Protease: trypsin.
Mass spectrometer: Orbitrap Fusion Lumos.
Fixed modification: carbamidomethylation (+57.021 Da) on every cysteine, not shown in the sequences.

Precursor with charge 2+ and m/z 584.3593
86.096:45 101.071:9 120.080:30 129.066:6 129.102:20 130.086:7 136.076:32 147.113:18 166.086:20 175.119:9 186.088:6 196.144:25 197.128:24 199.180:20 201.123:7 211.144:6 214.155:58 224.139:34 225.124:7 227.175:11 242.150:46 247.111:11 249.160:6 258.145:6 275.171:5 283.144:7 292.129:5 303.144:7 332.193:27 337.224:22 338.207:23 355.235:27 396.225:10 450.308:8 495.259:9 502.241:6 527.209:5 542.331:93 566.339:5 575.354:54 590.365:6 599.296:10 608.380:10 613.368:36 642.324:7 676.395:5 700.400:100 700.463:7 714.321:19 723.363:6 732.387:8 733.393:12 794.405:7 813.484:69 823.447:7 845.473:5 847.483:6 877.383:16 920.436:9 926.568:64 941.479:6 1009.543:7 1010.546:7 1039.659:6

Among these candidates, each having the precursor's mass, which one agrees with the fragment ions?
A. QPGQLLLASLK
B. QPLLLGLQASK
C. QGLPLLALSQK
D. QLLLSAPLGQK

Option D: QLLLSAPLGQK. Match counts for b and y ions: 3 for A, 2 for B, 5 for C and 11 for D.

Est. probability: 99%
Assignments:
mz,ion
86.10,Imm-L/I
101.07,a1
129.10,y1-H2O
130.09,y1-NH3
147.11,y1
186.09,GQ internal
199.18,LL-CO internal
201.12,LS internal
211.14,PL internal
214.16,a2
224.14,b2-H2O
225.12,b2-NH3
227.18,LL internal
242.15,b2
258.15,y2-NH3
275.17,y2
332.19,y3
337.22,b3-H2O
338.21,b3-NH3
355.24,b3
396.23,PLGQ internal
450.31,b4-H2O
542.33,y5
575.35,precursor-H2O^2+
608.38,b6-H2O
613.37,y6
700.40,y7
813.48,y8
926.57,y9
1039.66,y10